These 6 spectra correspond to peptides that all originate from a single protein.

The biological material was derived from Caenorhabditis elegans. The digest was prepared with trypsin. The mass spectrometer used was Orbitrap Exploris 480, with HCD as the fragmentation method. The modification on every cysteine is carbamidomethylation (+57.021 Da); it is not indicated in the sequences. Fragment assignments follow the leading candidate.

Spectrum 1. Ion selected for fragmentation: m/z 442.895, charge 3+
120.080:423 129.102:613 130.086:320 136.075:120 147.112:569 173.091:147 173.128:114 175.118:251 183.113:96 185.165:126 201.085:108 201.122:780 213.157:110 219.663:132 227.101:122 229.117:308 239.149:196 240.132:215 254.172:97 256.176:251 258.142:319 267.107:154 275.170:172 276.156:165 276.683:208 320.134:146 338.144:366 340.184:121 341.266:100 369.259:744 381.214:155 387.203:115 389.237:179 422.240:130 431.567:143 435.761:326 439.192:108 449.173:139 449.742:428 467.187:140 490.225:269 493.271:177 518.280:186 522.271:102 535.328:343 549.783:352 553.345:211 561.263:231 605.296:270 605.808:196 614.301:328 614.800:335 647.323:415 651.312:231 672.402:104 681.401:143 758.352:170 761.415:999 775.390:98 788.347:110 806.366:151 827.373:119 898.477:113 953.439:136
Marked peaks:
- 761.42: y6
- 201.12: a2
- 129.10: y1-H2O
- 147.11: y1
- 449.74: y7^2
- 120.08: Imm-F
- 338.14: internal-AEH
- 549.78: y9^2
- 535.33: y4
- 614.80: y10^2 13C
- 614.30: y10^2
- 130.09: y1-NH3
- 258.14: y2-NH3
- 229.12: b2
- 605.30: y10-H2O^2
- 275.17: y2
- 381.21: y6^2
- 320.13: internal-AEH-H2O
- 467.19: internal-EAEH
- 422.24: y3
- 340.18: internal-PEI
- 898.48: y7
ID: VEAEHPEIFQK
How sure: 99%

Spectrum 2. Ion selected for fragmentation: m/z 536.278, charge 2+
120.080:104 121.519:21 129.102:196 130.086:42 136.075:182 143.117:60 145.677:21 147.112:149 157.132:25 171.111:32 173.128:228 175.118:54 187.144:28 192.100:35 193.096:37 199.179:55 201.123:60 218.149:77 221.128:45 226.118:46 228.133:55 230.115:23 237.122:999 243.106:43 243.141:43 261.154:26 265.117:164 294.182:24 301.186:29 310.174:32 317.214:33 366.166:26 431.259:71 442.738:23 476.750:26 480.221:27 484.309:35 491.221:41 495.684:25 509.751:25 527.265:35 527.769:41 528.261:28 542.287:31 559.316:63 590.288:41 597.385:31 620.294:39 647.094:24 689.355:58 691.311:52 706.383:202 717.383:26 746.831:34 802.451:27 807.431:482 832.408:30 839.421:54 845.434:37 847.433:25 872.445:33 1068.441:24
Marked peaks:
- 237.12: a2
- 807.43: y7
- 706.38: y6
- 129.10: y1-H2O
- 136.08: Imm-Y
- 265.12: b2
- 147.11: y1
- 120.08: Imm-F
- 218.15: y2
- 431.26: y4
- 559.32: y5
- 143.12: internal-VA-CO
- 201.12: y2-NH3
- 689.36: y6-NH3
- 243.11: internal-QN
- 130.09: y1-NH3
- 527.77: prec-H2O^2 13C
- 491.22: internal-TFQN
- 527.27: prec-H2O^2
- 317.21: y3
- 171.11: internal-VA
- 542.29: y5-NH3
- 476.75: y8-H2O^2
- 366.17: b3
ID: TYTFQNVAK
How sure: 99%

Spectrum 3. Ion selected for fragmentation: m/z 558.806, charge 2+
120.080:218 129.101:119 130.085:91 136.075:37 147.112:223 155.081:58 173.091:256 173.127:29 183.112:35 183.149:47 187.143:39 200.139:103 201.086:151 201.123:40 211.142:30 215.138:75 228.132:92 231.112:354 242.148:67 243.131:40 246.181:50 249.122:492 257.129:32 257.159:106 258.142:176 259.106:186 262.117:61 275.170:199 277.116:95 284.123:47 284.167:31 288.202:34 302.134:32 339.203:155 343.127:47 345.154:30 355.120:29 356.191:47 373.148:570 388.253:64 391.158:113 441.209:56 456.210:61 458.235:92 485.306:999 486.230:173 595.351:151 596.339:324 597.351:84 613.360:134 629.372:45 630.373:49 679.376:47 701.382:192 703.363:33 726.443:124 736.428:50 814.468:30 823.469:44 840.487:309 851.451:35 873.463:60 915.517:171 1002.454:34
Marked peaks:
- 485.31: y4
- 373.15: b3-H2O
- 249.12: a2
- 596.34: y5-NH3
- 840.49: y7
- 147.11: y1
- 120.08: Imm-F
- 275.17: y2
- 259.11: b2-H2O
- 258.14: y2-NH3
- 486.23: b4-H2O
- 339.20: internal-LQP
- 613.36: y5
- 726.44: y6
- 129.10: y1-H2O
- 391.16: b3
- 257.16: y2-H2O
- 200.14: internal-NL-CO
- 277.12: b2
- 228.13: internal-NL
- 130.09: y1-NH3
- 242.15: internal-LQ
- 388.25: y3
- 262.12: internal-FN
- 356.19: internal-NLQ
- 183.15: internal-PI-CO
- 823.47: y7-NH3
- 211.14: internal-PI
ID: EFNLQPIQK
How sure: 99%

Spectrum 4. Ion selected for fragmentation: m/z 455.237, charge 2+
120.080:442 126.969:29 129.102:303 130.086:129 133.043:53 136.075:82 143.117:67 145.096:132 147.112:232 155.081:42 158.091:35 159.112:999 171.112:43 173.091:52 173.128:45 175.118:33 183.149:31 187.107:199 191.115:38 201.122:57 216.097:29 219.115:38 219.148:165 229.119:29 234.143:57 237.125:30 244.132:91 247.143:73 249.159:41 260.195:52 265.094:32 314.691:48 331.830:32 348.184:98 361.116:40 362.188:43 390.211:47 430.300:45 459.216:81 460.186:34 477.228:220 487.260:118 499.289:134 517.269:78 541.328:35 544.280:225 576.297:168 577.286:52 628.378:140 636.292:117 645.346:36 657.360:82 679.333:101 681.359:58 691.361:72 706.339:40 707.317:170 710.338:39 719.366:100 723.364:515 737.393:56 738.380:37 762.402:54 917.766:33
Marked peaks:
- 159.11: a2
- 723.36: y6
- 120.08: Imm-F
- 129.10: y1-H2O
- 147.11: y1
- 544.28: b5-H2O
- 477.23: y4
- 187.11: b2
- 576.30: y5
- 219.15: internal-VF-CO
- 130.09: y1-NH3
- 348.18: y3
- 459.22: y4-H2O
- 247.14: internal-VF
- 234.14: y2
- 201.12: internal-VE-CO
- 362.19: y6^2
- 706.34: y6-NH3
- 229.12: internal-VE
ID: SVFVENSK
How sure: 99%

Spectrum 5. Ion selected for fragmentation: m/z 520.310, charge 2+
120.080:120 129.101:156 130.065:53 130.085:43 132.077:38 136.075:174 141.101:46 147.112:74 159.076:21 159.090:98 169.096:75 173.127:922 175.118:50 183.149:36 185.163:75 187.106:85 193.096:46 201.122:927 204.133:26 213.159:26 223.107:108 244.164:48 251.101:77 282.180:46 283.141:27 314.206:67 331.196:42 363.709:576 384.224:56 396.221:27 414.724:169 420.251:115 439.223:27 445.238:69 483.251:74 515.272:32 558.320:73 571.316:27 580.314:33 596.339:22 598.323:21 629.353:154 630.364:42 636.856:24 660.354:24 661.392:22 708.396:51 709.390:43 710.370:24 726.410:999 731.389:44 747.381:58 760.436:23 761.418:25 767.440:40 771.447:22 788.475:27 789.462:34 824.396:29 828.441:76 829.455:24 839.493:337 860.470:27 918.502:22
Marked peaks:
- 726.41: y7
- 201.12: b2
- 173.13: a2
- 363.71: y7^2
- 839.49: y8
- 129.10: y1-H2O
- 629.35: y6
- 420.25: y8^2
- 185.16: internal-VL-CO
- 169.10: internal-PA
- 147.11: y1
- 483.25: internal-PALNS
- 558.32: y5
- 445.24: y4
- 314.21: b3
- 708.40: y7-H2O
- 244.16: y2
- 141.10: internal-PA-CO
- 282.18: internal-LPA
- 130.09: y1-NH3
- 709.39: y7-NH3
- 331.20: y3
- 396.22: internal-PALN
- 213.16: internal-VL
ID: TVLPALNSPK
How sure: 99%

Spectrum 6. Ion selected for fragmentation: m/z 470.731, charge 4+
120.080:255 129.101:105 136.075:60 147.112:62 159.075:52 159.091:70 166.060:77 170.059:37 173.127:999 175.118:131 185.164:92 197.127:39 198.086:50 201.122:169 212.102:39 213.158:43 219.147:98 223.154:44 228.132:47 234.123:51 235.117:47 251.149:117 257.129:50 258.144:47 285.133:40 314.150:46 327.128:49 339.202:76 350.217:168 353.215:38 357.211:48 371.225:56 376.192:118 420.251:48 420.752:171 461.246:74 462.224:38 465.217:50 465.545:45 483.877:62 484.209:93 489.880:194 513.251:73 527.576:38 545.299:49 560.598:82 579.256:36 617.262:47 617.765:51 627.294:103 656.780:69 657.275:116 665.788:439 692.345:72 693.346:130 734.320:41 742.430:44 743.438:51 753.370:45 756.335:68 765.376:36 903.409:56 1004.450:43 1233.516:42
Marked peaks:
- 173.13: a2
- 665.79: y11^2
- 120.08: Imm-F
- 489.88: y12^3
- 201.12: b2
- 350.22: internal-VLH
- 175.12: y1
- 376.19: y3
- 251.15: internal-LH
- 657.28: y11-NH3^2
- 627.29: y5
- 185.16: internal-LV-CO
- 560.60: y14^3
- 513.25: y4
- 656.78: y11-H2O^2
- 756.34: y6
- 903.41: y7
- 617.77: y10^2 13C
- 257.13: y4^2
- 327.13: internal-PND
- 235.12: internal-HP
- 617.26: y10^2
- 314.15: y5^2
- 223.15: internal-LH-CO
- 213.16: internal-LV
- 1004.45: y8
- 1233.52: y10
- 734.32: y12^2
- 212.10: internal-PN
- 527.58: y13^3
ID: SLVLHPNDTFENHSNR
How sure: 99%

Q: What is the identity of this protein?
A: ATP-dependent DNA helicase II subunit 2 (cku-80, Q21829).

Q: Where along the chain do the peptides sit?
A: TYTFQNVAK (196-204), TVLPALNSPK (359-368), SLVLHPNDTFENHSNR (494-509), VEAEHPEIFQK (524-534), EFNLQPIQK (538-546), SVFVENSK (651-658).

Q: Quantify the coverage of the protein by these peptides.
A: Of 713 residues, they cover 63 (9%).